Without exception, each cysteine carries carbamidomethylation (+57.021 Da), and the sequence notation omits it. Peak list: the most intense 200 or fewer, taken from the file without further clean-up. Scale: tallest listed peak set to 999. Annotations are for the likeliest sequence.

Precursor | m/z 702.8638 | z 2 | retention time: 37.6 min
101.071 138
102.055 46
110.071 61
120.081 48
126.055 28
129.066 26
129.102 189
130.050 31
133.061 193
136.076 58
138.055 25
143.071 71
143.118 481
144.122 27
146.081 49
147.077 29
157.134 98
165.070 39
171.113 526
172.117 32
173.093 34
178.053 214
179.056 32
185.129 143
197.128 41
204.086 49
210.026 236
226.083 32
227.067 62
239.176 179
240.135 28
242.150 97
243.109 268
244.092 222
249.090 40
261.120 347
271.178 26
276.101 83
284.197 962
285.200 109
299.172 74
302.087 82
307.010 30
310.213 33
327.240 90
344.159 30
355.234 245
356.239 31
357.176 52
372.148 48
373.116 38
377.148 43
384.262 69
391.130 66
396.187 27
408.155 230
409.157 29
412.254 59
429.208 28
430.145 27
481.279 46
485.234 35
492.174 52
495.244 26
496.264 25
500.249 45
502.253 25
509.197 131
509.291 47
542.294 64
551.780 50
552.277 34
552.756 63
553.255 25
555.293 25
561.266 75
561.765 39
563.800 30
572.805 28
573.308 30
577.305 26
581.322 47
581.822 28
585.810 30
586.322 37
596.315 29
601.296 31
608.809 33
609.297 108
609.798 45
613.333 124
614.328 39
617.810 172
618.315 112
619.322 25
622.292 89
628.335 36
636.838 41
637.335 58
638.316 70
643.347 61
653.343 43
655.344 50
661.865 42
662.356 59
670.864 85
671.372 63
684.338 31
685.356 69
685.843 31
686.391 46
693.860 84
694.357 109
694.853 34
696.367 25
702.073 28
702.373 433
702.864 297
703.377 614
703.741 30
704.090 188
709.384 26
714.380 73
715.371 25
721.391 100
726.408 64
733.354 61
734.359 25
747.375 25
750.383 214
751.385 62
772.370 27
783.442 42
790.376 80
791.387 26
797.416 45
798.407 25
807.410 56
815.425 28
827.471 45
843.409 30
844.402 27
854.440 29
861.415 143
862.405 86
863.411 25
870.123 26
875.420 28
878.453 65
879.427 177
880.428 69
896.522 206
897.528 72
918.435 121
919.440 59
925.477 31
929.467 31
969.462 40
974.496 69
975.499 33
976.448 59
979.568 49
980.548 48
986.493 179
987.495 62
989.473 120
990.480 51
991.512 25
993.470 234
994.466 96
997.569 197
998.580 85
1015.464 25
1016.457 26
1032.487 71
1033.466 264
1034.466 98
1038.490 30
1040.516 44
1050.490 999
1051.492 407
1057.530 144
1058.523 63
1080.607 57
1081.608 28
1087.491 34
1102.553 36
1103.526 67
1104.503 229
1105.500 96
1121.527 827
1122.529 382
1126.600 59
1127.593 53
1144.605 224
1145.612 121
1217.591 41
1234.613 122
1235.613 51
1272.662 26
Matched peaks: 101.071 immonium Q, 102.055 immonium E, 129.066 internal AG, 133.061 y1, 143.118 a2, 144.122 a2 iso1, 157.134 internal LA-28, 171.113 b2, 172.117 b2 iso1, 185.129 internal LA, 242.150 internal LAG, 243.109 y2-18, 244.092 y2-17, 249.090 internal TM(+15.99), 261.120 y2, 276.101 internal M(+15.99)Q, 284.197 b3, 285.200 b3 iso1, 327.240 a4, 344.159 y3-64, 355.234 b4, 356.239 b4 iso1, 377.148 internal TM(+15.99)Q, 384.262 a5, 391.130 y3-17, 408.155 y3, 409.157 y3 iso1, 412.254 b5, 429.208 internal GNEK, 492.174 y4-17, 552.756 y10-17^2, 553.255 y10-17^2 iso1, 561.266 y10^2, 561.765 y10^2 iso1, 563.800 b11-18^2, 572.805 b11^2, 573.308 b11^2 iso1, 585.810 y11-64^2, 608.809 y11-18^2, 609.297 y11-17^2, 609.798 y11-17^2 iso1, 617.810 y11^2, 618.315 y11^2 iso1, 622.292 y5, 636.838 b12^2, 637.335 b7-18, 638.316 b7-17, 655.344 b7, 670.864 p-64^2, 671.372 p-64^2 iso1, 693.860 p-18^2, 694.357 p-18^2 iso1, 694.853 p-18^2 iso2, 702.864 p^2, 733.354 y6-17, 734.359 y6-17 iso1, 750.383 y6, 751.385 y6 iso1, 783.442 b8, 815.425 y7-64, 861.415 y7-18, 862.405 y7-17, 863.411 y7-17 iso1, 879.427 y7, 880.428 y7 iso1, 896.522 b9, 897.528 b9 iso1, 929.467 y8-64, 976.448 y8-17, 979.568 b10-18, 980.548 b10-17, 986.493 y9-64, 987.495 y9-64 iso1, 993.470 y8, 994.466 y8 iso1, 997.569 b10, 998.580 b10 iso1, 1032.487 y9-18, 1033.466 y9-17, 1034.466 y9-17 iso1, 1050.490 y9, 1051.492 y9 iso1, 1057.530 y10-64, 1080.607 b11-64, 1081.608 b11-64 iso1, 1103.526 y10-18, 1104.503 y10-17, 1105.500 y10-17 iso1, 1121.527 y10, 1122.529 y10 iso1, 1126.600 b11-18, 1144.605 b11, 1145.612 b11 iso1, 1217.591 y11-17, 1234.613 y11, 1235.613 y11 iso1, 1272.662 b12
Peptide: GLLAGNEKLTM(+15.99)QN
Assignment confidence: very high, 99%
Elemental formula: C58H101N17O21S
Monoisotopic mass: 1403.7079 Da
Error: +3.7 ppm
Share of listed intensity explained: 68%
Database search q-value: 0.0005
Protein's organism: Homo sapiens

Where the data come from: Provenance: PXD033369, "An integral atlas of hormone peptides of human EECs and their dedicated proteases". Origin (species): Homo sapiens. Recorded for this sample: genotype: wild type. The spectra come from peptides that were not subjected to protease digestion. Source instrument: Orbitrap Exploris 480.